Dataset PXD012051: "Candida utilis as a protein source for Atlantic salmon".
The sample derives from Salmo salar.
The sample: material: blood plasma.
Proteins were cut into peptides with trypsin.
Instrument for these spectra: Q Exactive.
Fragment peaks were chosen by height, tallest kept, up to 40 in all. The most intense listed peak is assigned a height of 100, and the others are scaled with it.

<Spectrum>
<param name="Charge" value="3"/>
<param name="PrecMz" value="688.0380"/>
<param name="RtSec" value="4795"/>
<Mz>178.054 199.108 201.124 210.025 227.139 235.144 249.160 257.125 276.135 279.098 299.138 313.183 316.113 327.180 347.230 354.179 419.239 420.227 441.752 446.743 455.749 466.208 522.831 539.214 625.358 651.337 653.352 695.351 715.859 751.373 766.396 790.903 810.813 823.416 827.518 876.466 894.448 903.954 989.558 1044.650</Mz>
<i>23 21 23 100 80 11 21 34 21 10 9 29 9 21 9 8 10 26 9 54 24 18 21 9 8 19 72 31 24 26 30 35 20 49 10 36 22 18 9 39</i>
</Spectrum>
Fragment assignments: y3 +SIK 347.230, y8 876.466, y9 +L 989.558, b3 +YVR 419.239, b5 +PH 653.352, b5++ 327.180, b8++ +VGT 455.749, b11++ +YLD 651.337, b12++ +E 715.859, b13++ +A 751.373, b8-H2O++ 446.743, a2 235.144, a5 625.358, int(DEA) 316.113
Rank 1: YVRPHVGTYLDEAITSIK
Probability correct: 99%
PTMs: none
Elemental formula: C94H148N24O28
Monoisotopic mass: 2061.0895 Da
Bond coverage: 9 of 17
Neutral mass: 2061.092 Da